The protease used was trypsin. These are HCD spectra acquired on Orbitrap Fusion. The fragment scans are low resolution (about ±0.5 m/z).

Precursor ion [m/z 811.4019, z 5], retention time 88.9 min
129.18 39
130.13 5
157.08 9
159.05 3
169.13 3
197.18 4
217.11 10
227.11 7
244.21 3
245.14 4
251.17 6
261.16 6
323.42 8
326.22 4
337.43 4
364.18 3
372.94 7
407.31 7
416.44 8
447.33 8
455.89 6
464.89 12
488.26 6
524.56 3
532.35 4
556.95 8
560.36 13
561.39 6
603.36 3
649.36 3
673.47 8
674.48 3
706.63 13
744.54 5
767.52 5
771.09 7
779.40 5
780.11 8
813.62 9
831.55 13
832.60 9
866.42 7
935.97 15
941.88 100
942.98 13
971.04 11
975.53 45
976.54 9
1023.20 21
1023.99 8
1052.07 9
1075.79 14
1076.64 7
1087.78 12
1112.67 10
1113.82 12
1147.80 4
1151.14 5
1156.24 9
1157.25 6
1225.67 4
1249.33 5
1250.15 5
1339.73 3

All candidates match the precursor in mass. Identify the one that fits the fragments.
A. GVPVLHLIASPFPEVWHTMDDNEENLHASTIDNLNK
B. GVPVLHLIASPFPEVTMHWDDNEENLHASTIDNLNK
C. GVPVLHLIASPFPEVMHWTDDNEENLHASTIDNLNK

GVPVLHLIASPFPEVWHTMDDNEENLHASTIDNLNK, listed as A. b and y ions with a match: 26 for A, 23 for B and 23 for C.

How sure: almost certain
What each peak is: 129.18 is a2+ or y1-H2O+ | 157.08 is b2+ | 159.05 is immonium W | 244.21 is y2-NH3+ | 261.16 is y2+ | 488.26 is y4+ | 556.95 is y10++ | 941.88 is y24+++ | 975.53 is y9+ | 976.54 is y9+ isotope | 1023.20 is y26+++ | 1052.07 is y27+++ | 1075.79 is y28+++ | 1087.78 is y19++ | 1112.67 is y10+ | 1156.24 is y20++ | 1225.67 is y11+ | 1249.33 is y21++ | 1339.73 is y12+